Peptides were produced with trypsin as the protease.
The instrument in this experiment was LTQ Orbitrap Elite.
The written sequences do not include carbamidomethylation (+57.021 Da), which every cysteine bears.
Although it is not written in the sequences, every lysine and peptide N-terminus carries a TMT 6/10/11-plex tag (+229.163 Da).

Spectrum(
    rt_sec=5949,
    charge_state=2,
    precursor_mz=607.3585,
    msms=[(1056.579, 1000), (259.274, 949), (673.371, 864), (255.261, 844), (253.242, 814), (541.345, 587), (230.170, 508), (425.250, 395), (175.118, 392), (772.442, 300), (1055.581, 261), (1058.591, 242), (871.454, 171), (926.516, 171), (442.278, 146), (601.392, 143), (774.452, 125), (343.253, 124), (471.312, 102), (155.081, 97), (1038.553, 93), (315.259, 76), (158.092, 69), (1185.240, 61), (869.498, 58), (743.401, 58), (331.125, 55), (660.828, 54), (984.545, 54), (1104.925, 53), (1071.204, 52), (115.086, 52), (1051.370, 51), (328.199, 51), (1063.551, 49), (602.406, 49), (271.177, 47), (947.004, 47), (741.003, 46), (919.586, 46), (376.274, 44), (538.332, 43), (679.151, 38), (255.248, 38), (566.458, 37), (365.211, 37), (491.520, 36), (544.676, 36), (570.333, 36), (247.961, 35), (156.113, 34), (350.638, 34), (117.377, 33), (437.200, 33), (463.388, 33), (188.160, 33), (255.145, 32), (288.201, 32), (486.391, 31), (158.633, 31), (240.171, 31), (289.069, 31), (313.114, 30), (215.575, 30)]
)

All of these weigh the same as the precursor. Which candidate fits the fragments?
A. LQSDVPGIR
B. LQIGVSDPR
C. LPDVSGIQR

Best fit: A
b and y ions with a match: 13 for A, 5 for B and 3 for C.

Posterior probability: 0.99
Ion assignments: 175.118 = y1 | 288.201 = y2 | 442.278 = y4 | 541.345 = y5 | 271.177 = y5(2+) | 743.401 = y7 | 871.454 = y8 | 343.253 = b1 | 471.312 = b2 | 673.371 = b4 | 772.442 = b5 | 869.498 = b6 | 926.516 = b7 | 158.092 = y1-NH3 | 328.199 = y3-NH3 | 425.250 = y4-NH3 | 315.259 = a1 | 313.114 = QSD-H2O internal | 331.125 = QSD internal | 230.170 = cleaved tag